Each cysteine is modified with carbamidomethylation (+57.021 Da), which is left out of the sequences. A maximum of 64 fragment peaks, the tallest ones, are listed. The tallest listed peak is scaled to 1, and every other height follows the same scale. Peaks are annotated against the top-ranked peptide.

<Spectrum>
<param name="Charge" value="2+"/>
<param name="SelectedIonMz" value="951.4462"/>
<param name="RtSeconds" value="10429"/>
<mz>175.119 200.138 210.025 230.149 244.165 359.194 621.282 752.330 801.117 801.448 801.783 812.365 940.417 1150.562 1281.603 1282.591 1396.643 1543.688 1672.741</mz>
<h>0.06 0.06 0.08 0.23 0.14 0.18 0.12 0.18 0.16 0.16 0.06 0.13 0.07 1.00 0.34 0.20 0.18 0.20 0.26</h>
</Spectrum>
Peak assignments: 812.365 y6 | 940.417 y7 +Q | 1150.562 y9 +PL | 1281.603 y10 +M | 1396.643 y11 +D | 1543.688 y12 +F | 1672.741 y13 +E | 230.149 b2 +TK | 359.194 b3 +E | 621.282 b5 +FD | 752.330 b6 +M
Proposed sequence: TKEFDMPLQFNNFRD, low; TKEFDMPIQFNNFRD, low
I/L variants: identical fragment masses.

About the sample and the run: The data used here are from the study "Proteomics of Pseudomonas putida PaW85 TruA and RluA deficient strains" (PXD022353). The sample material stems from Pseudomonas putida KT2440. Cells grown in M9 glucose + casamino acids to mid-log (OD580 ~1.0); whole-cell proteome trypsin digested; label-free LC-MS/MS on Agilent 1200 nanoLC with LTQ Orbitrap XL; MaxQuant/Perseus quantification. Sample details: strain: PaW85 (KT2440 isogenic); material: whole cells; genotype: rluA deletion; medium: M9 glucose + casamino acids; time: mid-log phase. The enzyme used for digestion was trypsin. MS instrument: LTQ Orbitrap XL.